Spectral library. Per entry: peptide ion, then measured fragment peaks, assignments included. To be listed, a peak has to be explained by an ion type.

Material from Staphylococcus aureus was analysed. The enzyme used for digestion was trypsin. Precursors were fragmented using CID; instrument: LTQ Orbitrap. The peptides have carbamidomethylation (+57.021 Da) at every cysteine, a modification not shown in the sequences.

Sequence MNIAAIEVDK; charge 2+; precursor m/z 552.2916
246.091	40	b2
299.173	4	NIA internal
359.176	32	b3
413.188	9	b4-NH3
430.213	12	b4
484.224	6	b5-NH3
490.251	21	y4
501.249	11	b5
543.284	6	prec-H2O(2+)
603.335	28	y5
614.334	7	b6
674.373	52	y6
745.410	100	y7
858.494	63	y8
972.536	12	y9
Conf.: 0.99

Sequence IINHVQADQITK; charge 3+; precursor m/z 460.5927
199.181	9	a2
227.176	5	b2
252.109	1	NH internal
353.207	2	b6(2+)
446.239	1	b8(2+)
451.752	1	y8(2+)
478.278	1	b4
489.303	2	y4
520.281	2	y9(2+)
568.789	9	y10-NH3(2+)
577.302	100	y10(2+)
604.331	2	y5
624.839	1	y11-H2O(2+)
625.332	4	y11-NH3(2+)
633.844	35	y11(2+)
675.367	9	y6
803.425	3	y7
902.494	2	y8
Conf.: 0.99

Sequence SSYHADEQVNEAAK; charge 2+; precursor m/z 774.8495
475.195	39	b4
546.234	17	b5
606.286	100	y11(2+)
687.815	36	y12(2+)
759.401	32	y7
765.846	39	prec-H2O(2+)
790.305	18	b7
888.443	30	y8
1003.470	88	y9
1017.426	29	b9
1074.504	100	y10
1211.562	30	y11
1331.555	20	b12
Conf.: 0.99

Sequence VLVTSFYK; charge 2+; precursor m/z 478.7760
185.165	19	a2
213.160	25	b2
312.228	7	b3
372.701	2	y6(2+)
413.278	2	b4
469.771	6	prec-H2O(2+)
544.278	4	y4
645.325	23	y5
744.393	100	y6
857.476	5	y7
Conf.: 0.98